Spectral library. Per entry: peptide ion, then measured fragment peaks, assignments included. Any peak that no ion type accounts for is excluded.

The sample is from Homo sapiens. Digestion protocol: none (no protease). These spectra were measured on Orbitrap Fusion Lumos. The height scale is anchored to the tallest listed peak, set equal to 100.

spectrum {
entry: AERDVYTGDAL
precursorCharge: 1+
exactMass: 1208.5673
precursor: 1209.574
               m/e relative abundance                ion
========================================================
          201.0865                  4                b2+
          265.1175                  2        internal YT
          345.1395                  2      internal TGDA
          357.1874                  6                b3+
          472.2136                 16                b4+
          543.2875                  4                a5+
          554.2554                 12            b5-NH3+
          571.2819                  4                b5+
          706.3506                  4                a6+
          717.3177                  5            b6-NH3+
          734.3472                  3                b6+
          892.4122                  2                b8+
          989.4329                  2            b9-H2O+
          992.4673                  4            y9-NH3+
         1007.4401                100                b9+
         1009.4913                 13                y9+
         1078.4755                  5               b10+
         1191.5609                  8        parent-H2O+
}
Assignment confidence: 99%

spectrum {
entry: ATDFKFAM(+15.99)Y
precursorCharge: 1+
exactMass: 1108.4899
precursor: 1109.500
               m/e relative abundance                ion
========================================================
          120.0806                 21         immonium F
          173.0919                 11                b2+
          219.1123                 10        internal FA
          265.1175                  9          y2-CH4SO+
          276.1698                 49        internal FK
          288.1182                100                b3+
          329.1165                 11                y2+
          336.1543                  8          y3-CH4SO+
          347.2076                 12       internal KFA
          366.1471                  9 internal FAM(+15.99)
          391.1962                 10       internal DFK
          407.1909                 53                a4+
          417.1763                  7            b4-H2O+
          423.2387                 12       internal FKF
          435.1859                 35                b4+
          483.2228                  8          y4-CH4SO+
          545.2706                 10            b5-H2O+
          563.2825                 13                b5+
          611.3156                 21          y5-CH4SO+
          675.3149                 17                y5+
          682.3555                 22                a6+
          692.3391                 67            b6-H2O+
          710.3499                 74                b6+
          763.3770                  7            b7-H2O+
          781.3863                 42                b7+
          822.3841                  9                y6+
          864.4222                 20          b8-CH4SO+
}
Assignment confidence: 99%

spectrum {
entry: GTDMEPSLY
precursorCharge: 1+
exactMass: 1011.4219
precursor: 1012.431
               m/e relative abundance                ion
========================================================
          182.0810                 17                y1+
          274.1028                 46                b3+
          280.1648                 91   internal PSL-H2O
          295.1639                 60                y2+
          298.1753                 53       internal PSL
          382.1966                 16                y3+
          461.2380                  8            y4-H2O+
          479.2489                100                y4+
          516.1749                 10            b5-H2O+
          534.1872                 11                b5+
}
Assignment confidence: 90%
Close rivals: GTDEMPSLY 5%

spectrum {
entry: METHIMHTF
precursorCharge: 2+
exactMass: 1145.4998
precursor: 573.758
               m/e relative abundance                ion
========================================================
          233.0952                 25                a2+
          239.1136                 12        internal TH
          261.0901                 28                b2+
          267.1337                 33                y2+
          269.1064                  9        internal MH
          386.1819                 12            y3-H2O+
          404.1924                 15                y3+
          499.1969                 15                b4+
          517.2228                 14            y4-H2O+
          535.2333                 15                y4+
          584.2852                  9                a5+
          612.2808                 27                b5+
          630.3066                 15            y5-H2O+
          648.3177                 19                y5+
          743.3218                 29                b6+
          767.3653                 25            y6-H2O+
          785.3767                 39                y6+
          852.3865                 49                a7+
          862.3697                  9            b7-H2O+
          868.4136                 60            y7-H2O+
          880.3812                 74                b7+
          886.4243                 78                y7+
          953.4308                 13                a8+
          963.4210                 23            b8-H2O+
          981.4285                 61                b8+
          997.4541                 24            y8-H2O+
         1015.4668                 24                y8+
         1146.5104                100            parent+
}
Assignment confidence: 99%

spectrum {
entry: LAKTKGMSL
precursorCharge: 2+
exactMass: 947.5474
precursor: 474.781
               m/e relative abundance                ion
========================================================
          132.1017                  3                y1+
          157.1331                 10                a2+
          185.1279                  6                b2+
          200.1388                  3        internal AK
          201.1228                  1            y2-H2O+
          219.1335                  8                y2+
          373.7147                  2           y7-H2O++
          535.2902                  3                y5+
          636.3373                 20                y6+
          730.4286                  5                b7+
          746.4246                  2            y7-H2O+
          747.4023                  9            y7-NH3+
          764.4321                 54                y7+
          817.4587                 12                b8+
          835.4669                 51                y8+
          948.5516                100            parent+
}
Assignment confidence: 99%

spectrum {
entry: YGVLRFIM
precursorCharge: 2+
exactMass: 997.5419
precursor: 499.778
               m/e relative abundance                ion
========================================================
          120.0803                  4         immonium F
          136.0755                 56         immonium Y
          150.0577                 13                y1+
          193.0965                  5                a2+
          221.0916                 17                b2+
          320.1593                  7                b3+
          566.3090                 11                y4+
          589.3410                  7                b5+
          679.3954                 49                y5+
          708.4131                  5                a6+
          736.4126                 25                b6+
          778.4599                 37                y6+
          821.4991                 69                a7+
          835.4833                100                y7+
          849.4957                 22                b7+
}
Assignment confidence: 99%